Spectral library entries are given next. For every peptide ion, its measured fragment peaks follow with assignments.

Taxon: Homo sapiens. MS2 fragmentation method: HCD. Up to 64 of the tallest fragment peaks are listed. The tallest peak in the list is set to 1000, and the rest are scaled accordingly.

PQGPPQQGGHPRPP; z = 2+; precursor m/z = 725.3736
mz 115.087 intensity 78
mz 119.434 intensity 30
mz 126.485 intensity 30
mz 127.087 intensity 65 (int GP-CO)
mz 137.304 intensity 38
mz 139.650 intensity 34
mz 139.721 intensity 43
mz 141.483 intensity 39
mz 155.081 intensity 82 (int GP)
mz 186.087 intensity 38 (int QG)
mz 189.667 intensity 36
mz 198.124 intensity 127 (a_2)
mz 213.123 intensity 298 (y_2)
mz 226.119 intensity 448 (b_2)
mz 258.406 intensity 34
mz 265.231 intensity 36
mz 283.139 intensity 239 (b_3)
mz 287.458 intensity 42
mz 299.615 intensity 38
mz 311.135 intensity 72
mz 335.785 intensity 36
mz 348.518 intensity 37
mz 369.218 intensity 43 (y_3)
mz 380.193 intensity 76 (b_4)
mz 394.009 intensity 35
mz 451.542 intensity 41
mz 466.277 intensity 605 (y_4)
mz 535.773 intensity 90 (y_10++)
mz 584.304 intensity 845 (y_11++)
mz 595.428 intensity 44
mz 597.880 intensity 37
mz 601.793 intensity 41
mz 603.336 intensity 68 (y_5)
mz 605.306 intensity 53 (b_6)
mz 612.815 intensity 1000 (y_12++)
mz 619.311 intensity 179 (b_12++)
mz 660.356 intensity 55 (y_6)
mz 667.843 intensity 94 (b_13++)
mz 668.331 intensity 279 (y_13-NH3++)
mz 676.841 intensity 268 (y_13++)
mz 681.836 intensity 170
mz 702.312 intensity 51
mz 707.851 intensity 318
mz 716.361 intensity 72 (precursor-H2O++)
mz 716.860 intensity 257 (precursor-NH3++)
mz 717.372 intensity 409 (y_7)
mz 733.356 intensity 60 (b_7)
mz 748.414 intensity 61
mz 759.361 intensity 56
mz 845.439 intensity 137 (y_8)
mz 846.421 intensity 42
mz 897.393 intensity 37
mz 956.469 intensity 61 (y_9-NH3)
mz 973.505 intensity 71 (y_9)
mz 984.465 intensity 347 (b_10)
mz 1012.488 intensity 47
mz 1031.651 intensity 41
mz 1070.545 intensity 352 (y_10)
mz 1167.610 intensity 170 (y_11)
mz 1224.622 intensity 711 (y_12)
mz 1237.620 intensity 140 (b_12)
Confidence in the match: secure

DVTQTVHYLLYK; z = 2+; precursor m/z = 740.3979
mz 120.082 intensity 118
mz 129.103 intensity 284 (y_1-H2O)
mz 130.087 intensity 91 (y_1-NH3)
mz 133.086 intensity 204
mz 136.076 intensity 831 (imm. Y)
mz 147.113 intensity 328 (y_1)
mz 157.134 intensity 72
mz 175.119 intensity 198
mz 185.129 intensity 80
mz 185.166 intensity 215
mz 187.108 intensity 1000 (a_2)
mz 201.124 intensity 327 (int VT)
mz 213.160 intensity 205
mz 215.103 intensity 551 (b_2)
mz 217.133 intensity 82
mz 229.119 intensity 110
mz 230.114 intensity 333 (int TQ)
mz 298.139 intensity 92 (b_3-H2O)
mz 299.062 intensity 240
mz 310.178 intensity 570 (y_2)
mz 315.175 intensity 76
mz 316.149 intensity 84 (b_3)
mz 332.162 intensity 77
mz 359.031 intensity 207
mz 392.183 intensity 71
mz 396.201 intensity 71
mz 423.259 intensity 113 (y_3)
mz 498.739 intensity 313
mz 509.995 intensity 82
mz 527.253 intensity 225 (b_5-H2O)
mz 531.288 intensity 85
mz 555.768 intensity 191
mz 569.233 intensity 108
mz 574.317 intensity 241 (y_9-NH3++)
mz 611.318 intensity 80
mz 624.847 intensity 193 (y_10-NH3++)
mz 628.340 intensity 477
mz 633.352 intensity 461 (y_10++)
mz 682.354 intensity 326
mz 699.408 intensity 211 (y_5)
mz 731.393 intensity 72 (precursor-H2O++)
mz 779.374 intensity 110
mz 781.378 intensity 85 (b_7)
mz 791.402 intensity 257
mz 795.435 intensity 203
mz 836.472 intensity 443 (y_6)
mz 866.409 intensity 205
mz 935.539 intensity 247 (y_7)
mz 944.446 intensity 119 (b_8)
mz 956.525 intensity 99
mz 996.474 intensity 224
mz 1036.585 intensity 418 (y_8)
mz 1057.546 intensity 302 (b_9)
mz 1058.521 intensity 93
mz 1081.578 intensity 98
mz 1096.542 intensity 115
mz 1098.585 intensity 93
mz 1109.565 intensity 253
mz 1110.547 intensity 245
mz 1142.632 intensity 69
mz 1164.652 intensity 87 (y_9)
mz 1170.616 intensity 358 (b_10)
mz 1265.699 intensity 329 (y_10)
mz 1291.622 intensity 106
Confidence in the match: secure